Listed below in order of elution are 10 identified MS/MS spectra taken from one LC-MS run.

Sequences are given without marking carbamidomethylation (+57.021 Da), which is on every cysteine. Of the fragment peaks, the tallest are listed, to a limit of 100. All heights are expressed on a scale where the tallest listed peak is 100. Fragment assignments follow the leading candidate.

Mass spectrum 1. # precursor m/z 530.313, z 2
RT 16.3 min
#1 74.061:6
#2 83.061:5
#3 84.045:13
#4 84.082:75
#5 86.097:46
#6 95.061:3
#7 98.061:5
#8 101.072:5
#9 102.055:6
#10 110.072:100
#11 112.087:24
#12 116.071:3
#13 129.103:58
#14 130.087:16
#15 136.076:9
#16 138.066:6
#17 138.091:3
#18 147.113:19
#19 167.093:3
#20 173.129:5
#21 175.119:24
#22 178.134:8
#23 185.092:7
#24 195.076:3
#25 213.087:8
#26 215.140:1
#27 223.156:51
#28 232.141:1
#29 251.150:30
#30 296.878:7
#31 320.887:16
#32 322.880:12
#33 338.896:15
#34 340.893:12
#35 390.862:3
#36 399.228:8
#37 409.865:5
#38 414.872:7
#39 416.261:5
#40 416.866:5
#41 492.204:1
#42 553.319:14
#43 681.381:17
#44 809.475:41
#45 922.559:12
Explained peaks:
175.12  y1
232.14  y2
416.26  y4
553.32  y5
681.38  y6
809.48  y7
922.56  y8
251.15  b2
223.16  a2
84.05  imm. Q-NH3
84.08  imm. K-NH3
86.10  imm. L/I
101.07  imm. Q
110.07  imm. H
112.09  imm. R-NH3
Putative IDs:
#1 HLKQHALGR (prob. 99%)

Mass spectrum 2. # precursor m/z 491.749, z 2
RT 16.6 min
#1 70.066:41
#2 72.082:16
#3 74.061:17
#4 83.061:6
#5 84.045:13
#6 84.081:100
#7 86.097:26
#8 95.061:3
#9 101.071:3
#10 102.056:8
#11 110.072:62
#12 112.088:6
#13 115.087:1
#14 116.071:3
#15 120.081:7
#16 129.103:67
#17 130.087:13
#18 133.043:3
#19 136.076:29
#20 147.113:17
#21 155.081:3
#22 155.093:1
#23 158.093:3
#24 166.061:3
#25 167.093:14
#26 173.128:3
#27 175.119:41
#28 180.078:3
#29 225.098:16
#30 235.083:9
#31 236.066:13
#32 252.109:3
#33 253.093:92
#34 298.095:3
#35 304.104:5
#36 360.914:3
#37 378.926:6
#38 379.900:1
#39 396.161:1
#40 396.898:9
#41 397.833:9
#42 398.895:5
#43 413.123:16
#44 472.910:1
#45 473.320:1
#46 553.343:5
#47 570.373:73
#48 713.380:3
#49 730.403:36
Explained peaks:
175.12  y1
473.32  y4
570.37  y5
730.40  y6
253.09  b2
413.12  b3
158.09  y1-NH3
553.34  y5-NH3
713.38  y6-NH3
235.08  b2-H2O
225.10  a2
155.08  internal PG
298.10  internal HC
70.07  imm. P
84.08  imm. K-NH3
86.10  imm. L/I
110.07  imm. H
112.09  imm. R-NH3
133.04  imm. C(cam)
Putative IDs:
#1 DHCPGLKR (prob. 98%)

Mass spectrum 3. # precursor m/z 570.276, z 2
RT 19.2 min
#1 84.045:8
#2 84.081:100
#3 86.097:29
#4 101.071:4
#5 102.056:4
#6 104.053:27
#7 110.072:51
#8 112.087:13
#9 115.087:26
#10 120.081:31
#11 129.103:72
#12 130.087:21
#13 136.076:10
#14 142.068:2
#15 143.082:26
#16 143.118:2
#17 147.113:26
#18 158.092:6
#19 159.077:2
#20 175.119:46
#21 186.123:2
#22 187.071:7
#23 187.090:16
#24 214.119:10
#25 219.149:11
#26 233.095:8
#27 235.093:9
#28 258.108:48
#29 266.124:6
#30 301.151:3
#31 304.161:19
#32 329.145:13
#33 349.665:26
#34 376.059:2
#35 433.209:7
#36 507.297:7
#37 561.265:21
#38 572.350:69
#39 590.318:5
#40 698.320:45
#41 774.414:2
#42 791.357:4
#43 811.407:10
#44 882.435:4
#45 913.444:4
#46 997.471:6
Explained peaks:
175.12  y1
304.16  y2
433.21  y3
561.27  y4
698.32  y5
349.67  y5++
811.41  y6
882.44  y7
997.47  y8
143.08  b2
258.11  b3
329.15  b4
158.09  y1-NH3
115.09  a2
301.15  a4
159.08  internal AD-CO
187.07  internal AD
266.12  internal HQ
84.05  imm. E-H2O
86.10  imm. L/I
101.07  imm. Q
102.06  imm. E
110.07  imm. H
112.09  imm. R-NH3
Putative IDs:
#1 AADALHQEER (prob. 99%)

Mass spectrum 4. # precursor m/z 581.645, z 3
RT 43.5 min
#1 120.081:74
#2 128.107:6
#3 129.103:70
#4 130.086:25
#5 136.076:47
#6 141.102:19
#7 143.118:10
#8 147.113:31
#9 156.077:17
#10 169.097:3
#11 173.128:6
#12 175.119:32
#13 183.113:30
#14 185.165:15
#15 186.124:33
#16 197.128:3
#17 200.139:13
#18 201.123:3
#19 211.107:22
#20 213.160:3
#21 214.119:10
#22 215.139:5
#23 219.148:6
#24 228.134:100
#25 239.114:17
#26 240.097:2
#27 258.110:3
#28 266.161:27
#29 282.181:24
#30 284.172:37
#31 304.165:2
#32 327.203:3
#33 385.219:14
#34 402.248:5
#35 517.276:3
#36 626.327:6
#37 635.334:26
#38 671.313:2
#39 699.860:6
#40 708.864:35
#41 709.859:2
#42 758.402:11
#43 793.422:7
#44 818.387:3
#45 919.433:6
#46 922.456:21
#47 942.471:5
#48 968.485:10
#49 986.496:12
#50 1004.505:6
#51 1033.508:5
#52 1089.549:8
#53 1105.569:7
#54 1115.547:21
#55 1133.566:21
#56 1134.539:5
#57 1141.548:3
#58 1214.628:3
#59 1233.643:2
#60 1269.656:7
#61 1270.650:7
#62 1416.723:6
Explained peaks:
147.11  y1
284.17  y2
385.22  y3
1269.66  y11
635.33  y11++
1416.72  y12
708.86  y12++
758.40  y13++
228.13  b2
327.20  b3
129.10  y1-H2O
130.09  y1-NH3
266.16  y2-H2O
626.33  y11-H2O++
699.86  y12-H2O++
211.11  b2-NH3
200.14  a2
186.12  internal NV-CO
197.13  internal TL-H2O
214.12  internal NV
215.14  internal TL
239.11  internal TH
304.17  internal VFG
120.08  imm. F
1270.65  y11 iso1
Putative IDs:
#1 INVFGVENRDTLTHK (prob. 90%)

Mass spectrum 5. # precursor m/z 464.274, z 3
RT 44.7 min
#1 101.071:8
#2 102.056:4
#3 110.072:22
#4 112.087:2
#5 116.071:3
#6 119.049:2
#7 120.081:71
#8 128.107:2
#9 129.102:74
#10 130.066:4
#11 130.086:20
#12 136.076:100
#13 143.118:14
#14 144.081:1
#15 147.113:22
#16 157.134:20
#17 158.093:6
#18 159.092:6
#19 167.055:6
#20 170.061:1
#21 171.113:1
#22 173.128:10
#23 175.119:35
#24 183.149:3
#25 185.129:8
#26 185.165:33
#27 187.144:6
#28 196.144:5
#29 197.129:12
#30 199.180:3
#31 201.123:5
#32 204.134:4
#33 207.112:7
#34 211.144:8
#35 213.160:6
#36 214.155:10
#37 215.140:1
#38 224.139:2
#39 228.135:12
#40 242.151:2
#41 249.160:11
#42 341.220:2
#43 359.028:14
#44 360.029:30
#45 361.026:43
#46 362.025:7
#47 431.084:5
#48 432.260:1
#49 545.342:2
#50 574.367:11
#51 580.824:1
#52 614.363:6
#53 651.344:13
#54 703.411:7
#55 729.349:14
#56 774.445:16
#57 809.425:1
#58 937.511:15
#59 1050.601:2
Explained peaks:
147.11  y1
574.37  y5
703.41  y6
774.45  y7
937.51  y8
1050.60  y9
213.16  b2
341.22  b3
129.10  y1-H2O
130.09  y1-NH3
580.82  y10-H2O++
185.17  a2
101.07  imm. Q
102.06  imm. E
112.09  imm. R-NH3
136.08  imm. Y
Putative IDs:
#1 IVQLYAESALRK (prob. 99%)

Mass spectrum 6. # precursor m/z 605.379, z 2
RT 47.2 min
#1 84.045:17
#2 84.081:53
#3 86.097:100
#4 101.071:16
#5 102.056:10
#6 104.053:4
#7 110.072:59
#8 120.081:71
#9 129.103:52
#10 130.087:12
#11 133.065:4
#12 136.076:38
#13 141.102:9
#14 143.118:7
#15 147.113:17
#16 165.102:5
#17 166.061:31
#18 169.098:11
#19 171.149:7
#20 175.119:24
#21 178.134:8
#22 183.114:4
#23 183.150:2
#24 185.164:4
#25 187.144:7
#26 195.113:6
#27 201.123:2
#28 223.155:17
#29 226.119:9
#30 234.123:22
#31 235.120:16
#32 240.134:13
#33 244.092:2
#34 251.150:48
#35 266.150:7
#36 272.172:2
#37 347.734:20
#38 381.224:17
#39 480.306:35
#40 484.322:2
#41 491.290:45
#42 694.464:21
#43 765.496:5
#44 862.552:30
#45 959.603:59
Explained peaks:
175.12  y1
272.17  y2
484.32  y4
694.46  y6
347.73  y6++
765.50  y7
862.55  y8
959.60  y9
480.31  y9++
251.15  b2
223.16  a2
141.10  internal PA-CO
169.10  internal PA
195.11  internal PP
235.12  internal HP
266.15  internal PPA
86.10  imm. L/I
110.07  imm. H
Putative IDs:
#1 LHPPAPLLVPR (prob. 99%)

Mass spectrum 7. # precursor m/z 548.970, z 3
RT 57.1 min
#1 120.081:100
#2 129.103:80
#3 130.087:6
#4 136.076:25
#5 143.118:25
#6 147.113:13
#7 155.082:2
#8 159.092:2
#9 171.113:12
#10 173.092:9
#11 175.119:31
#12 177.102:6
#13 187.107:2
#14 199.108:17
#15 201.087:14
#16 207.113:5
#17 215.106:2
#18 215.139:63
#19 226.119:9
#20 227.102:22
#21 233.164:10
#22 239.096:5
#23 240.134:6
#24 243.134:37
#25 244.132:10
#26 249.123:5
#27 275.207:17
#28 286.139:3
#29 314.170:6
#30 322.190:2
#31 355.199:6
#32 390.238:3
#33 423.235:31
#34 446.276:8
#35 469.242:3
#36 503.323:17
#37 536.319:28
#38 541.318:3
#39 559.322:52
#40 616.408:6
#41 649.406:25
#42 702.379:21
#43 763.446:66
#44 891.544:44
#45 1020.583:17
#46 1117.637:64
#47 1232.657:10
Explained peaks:
175.12  y1
322.19  y2
423.24  y3
536.32  y4
649.41  y5
763.45  y6
891.54  y7
446.28  y7++
1020.58  y8
1117.64  y9
559.32  y9++
1232.66  y10
243.13  b2
314.17  b3
215.14  a2
143.12  internal AV-CO
171.11  internal AV
173.09  internal EA-CO
199.11  internal PE-CO
201.09  internal EA
227.10  internal PE
249.12  internal TF
286.14  internal AVD
355.20  internal PEK
469.24  internal PEKN
120.08  imm. F
Putative IDs:
#1 IEAVDPEKNLITFR (prob. 99%)

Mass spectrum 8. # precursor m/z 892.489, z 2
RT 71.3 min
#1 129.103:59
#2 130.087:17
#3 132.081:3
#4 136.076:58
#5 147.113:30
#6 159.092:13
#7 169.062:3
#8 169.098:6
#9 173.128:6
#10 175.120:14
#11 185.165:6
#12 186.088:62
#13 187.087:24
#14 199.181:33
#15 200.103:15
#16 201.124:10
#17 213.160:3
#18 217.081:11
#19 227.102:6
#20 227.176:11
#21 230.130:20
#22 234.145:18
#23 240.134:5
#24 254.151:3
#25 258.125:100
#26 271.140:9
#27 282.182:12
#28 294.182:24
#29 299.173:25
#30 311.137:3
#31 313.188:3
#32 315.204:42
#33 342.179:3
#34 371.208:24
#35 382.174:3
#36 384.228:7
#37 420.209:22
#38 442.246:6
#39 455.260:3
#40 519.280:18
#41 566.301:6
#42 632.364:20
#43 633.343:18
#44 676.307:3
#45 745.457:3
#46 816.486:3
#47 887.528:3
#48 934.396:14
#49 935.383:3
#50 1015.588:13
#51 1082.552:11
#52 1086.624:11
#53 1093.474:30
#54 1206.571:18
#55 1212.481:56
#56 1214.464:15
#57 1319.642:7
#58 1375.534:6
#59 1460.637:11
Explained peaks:
147.11  y1
234.15  y2
420.21  y4
519.28  y5
632.36  y6
745.46  y7
816.49  y8
887.53  y9
1015.59  y11
1086.62  y12
258.13  b2
371.21  b3
442.25  b4
129.10  y1-H2O
130.09  y1-NH3
230.13  a2
200.10  internal AGA
271.14  internal AGAA
313.19  internal IAQ
159.09  imm. W
Putative IDs:
#1 AWIAQQAGAAAILVADSK (prob. 99%)

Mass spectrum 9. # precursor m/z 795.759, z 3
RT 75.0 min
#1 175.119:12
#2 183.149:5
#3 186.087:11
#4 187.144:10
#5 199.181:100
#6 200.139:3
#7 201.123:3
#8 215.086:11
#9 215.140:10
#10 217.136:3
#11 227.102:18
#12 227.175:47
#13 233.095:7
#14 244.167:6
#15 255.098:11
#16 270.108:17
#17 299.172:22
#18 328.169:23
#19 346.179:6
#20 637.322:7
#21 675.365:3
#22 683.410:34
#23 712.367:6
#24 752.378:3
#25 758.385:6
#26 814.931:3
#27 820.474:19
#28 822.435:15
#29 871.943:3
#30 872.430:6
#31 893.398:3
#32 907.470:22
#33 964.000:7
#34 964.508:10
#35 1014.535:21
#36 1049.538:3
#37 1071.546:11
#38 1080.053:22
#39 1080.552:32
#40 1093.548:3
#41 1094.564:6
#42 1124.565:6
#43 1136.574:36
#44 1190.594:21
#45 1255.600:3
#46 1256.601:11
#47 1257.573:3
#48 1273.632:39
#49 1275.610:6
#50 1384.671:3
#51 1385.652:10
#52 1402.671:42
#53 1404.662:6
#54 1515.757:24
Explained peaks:
820.47  y6
1049.54  y8
1136.57  y9
1273.63  y10
637.32  y10++
1402.67  y11
1515.76  y12
758.39  y12++
814.93  y13++
871.94  y14++
907.47  y15++
964.00  y16++
1014.54  y17++
1080.05  y18++
227.18  b2
1255.60  y10-H2O
1256.60  y10-NH3
1384.67  y11-H2O
1385.65  y11-NH3
1071.55  y18-NH3++
199.18  a2
186.09  internal AN
187.14  internal TL-CO
215.09  internal MT-H2O
215.14  internal TL
233.10  internal MT
299.17  internal LAN
328.17  internal IMT-H2O
346.18  internal IMT
964.51  y16++ iso1
1080.55  y18++ iso1
Putative IDs:
#1 LIMTLANLIEHSNDRQEFLK (prob. 99%)

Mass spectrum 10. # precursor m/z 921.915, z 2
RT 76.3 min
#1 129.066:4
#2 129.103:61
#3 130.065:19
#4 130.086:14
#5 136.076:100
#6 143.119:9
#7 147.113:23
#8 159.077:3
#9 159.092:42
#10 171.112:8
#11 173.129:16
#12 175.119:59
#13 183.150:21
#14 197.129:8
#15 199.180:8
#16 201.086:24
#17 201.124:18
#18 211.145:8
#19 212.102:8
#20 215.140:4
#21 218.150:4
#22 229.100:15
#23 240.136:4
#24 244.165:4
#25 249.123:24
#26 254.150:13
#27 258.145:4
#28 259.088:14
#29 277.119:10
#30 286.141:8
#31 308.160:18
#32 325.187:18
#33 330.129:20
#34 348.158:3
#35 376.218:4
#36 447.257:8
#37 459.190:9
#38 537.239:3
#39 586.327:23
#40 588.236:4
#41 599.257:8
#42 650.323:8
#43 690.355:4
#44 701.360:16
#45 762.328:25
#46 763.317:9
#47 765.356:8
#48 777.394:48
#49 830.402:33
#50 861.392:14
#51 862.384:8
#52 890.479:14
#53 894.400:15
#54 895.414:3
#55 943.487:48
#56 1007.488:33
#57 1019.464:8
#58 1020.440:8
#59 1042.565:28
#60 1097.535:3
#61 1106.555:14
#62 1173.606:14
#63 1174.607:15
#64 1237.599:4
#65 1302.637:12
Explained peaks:
175.12  y1
537.24  y4
650.32  y5
765.36  y6
894.40  y7
1007.49  y8
1106.56  y9
1237.60  y10
277.12  b2
348.16  b3
586.33  y5-CH4SO
701.36  y6-CH4SO
830.40  y7-CH4SO
943.49  y8-CH4SO
1302.64  y11-CH4SO
459.19  b4-H2O
588.24  b5-H2O
249.12  a2
Putative IDs:
#1 EFAEEMVLEDISM(ox)QR (prob. 99%)

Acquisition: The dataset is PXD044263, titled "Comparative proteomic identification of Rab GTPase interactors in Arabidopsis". The analysed material came from Arabidopsis thaliana. The proteins were cleaved with trypsin. Run on Q Exactive.